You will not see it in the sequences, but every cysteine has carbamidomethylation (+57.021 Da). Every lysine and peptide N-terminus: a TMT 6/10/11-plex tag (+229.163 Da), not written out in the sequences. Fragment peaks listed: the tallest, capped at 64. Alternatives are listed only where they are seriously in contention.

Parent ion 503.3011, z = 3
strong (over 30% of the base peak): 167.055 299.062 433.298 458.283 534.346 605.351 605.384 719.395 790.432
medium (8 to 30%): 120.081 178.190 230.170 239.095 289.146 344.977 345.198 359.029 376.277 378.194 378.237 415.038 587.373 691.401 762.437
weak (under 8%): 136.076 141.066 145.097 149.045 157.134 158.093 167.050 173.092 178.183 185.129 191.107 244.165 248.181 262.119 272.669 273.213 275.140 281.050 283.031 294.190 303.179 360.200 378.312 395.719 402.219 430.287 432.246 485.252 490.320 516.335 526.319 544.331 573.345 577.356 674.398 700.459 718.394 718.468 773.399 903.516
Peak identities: 120.081 F immonium, 145.097 AT-CO internal, 157.134 AI-CO internal, 173.092 AT internal, 185.129 AI internal, 230.170 cleaved tag, 262.119 FN internal, 294.190 y4-H2O 2+, 345.198 b1, 376.277 y1, 430.287 a2, 433.298 y2, 458.283 b2, 516.335 y3-H2O, 534.346 y3, 573.345 y9-H2O 2+, 577.356 a3, 587.373 y4-H2O, 605.351 b3, 605.384 y4, 691.401 a4, 700.459 y5-H2O, 718.468 y5, 719.395 b4, 762.437 a5, 773.399 b5-NH3, 790.432 b5, 903.516 b6
Ranking: {"DLFNAIATGK": "high"}
Share of listed intensity explained: 62% | Cleavages seen: 9 of 9 | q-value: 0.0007

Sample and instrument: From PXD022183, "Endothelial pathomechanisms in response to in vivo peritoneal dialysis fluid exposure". Sample organism: Homo sapiens. Peptides were produced with trypsin as the protease. Instrument = Q Exactive; fragmentation = HCD.